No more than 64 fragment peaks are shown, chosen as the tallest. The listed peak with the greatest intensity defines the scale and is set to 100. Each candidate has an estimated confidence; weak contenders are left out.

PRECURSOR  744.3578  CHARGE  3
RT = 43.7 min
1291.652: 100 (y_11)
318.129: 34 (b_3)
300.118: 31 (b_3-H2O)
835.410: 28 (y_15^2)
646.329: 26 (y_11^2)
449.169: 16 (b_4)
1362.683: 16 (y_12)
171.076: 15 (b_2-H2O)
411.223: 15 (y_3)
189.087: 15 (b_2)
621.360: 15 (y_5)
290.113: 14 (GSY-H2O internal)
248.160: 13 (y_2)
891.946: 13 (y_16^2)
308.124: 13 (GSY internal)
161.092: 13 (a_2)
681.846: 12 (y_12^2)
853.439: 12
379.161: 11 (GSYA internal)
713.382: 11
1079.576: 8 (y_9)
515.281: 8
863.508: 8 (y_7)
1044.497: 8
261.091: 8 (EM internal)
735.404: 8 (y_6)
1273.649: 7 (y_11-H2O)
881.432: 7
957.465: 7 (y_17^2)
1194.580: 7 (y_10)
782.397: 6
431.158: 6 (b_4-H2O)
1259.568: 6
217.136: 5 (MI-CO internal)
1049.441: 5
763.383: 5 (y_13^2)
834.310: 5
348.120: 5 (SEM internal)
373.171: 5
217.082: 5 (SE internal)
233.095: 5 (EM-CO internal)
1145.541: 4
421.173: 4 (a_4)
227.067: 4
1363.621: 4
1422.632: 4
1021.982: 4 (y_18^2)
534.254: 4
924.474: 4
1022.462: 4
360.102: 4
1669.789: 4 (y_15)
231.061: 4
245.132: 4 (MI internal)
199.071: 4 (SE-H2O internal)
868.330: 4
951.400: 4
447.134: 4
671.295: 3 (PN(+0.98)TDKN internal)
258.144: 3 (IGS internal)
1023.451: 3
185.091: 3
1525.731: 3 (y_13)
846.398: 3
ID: TSEMIGSYAPN(+0.98)TDKNPIYTK
Conf.: confident
Could also be: -
Modifications: deamidation on N11 | Precursor error: +2.3 ppm | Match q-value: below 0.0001 | Taxon: Sordaria macrospora | Neutral mass: 2230.052 Da

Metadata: The sample material stems from Sordaria macrospora. Sample details: strain: R19027 (wild type); genotype: wild type; genome: PRJNA391581; material: mycelium; time: 7 days; medium: BMM liquid medium; method: trypsin digestion, pH 8. The protein sample was treated with trypsin for digestion.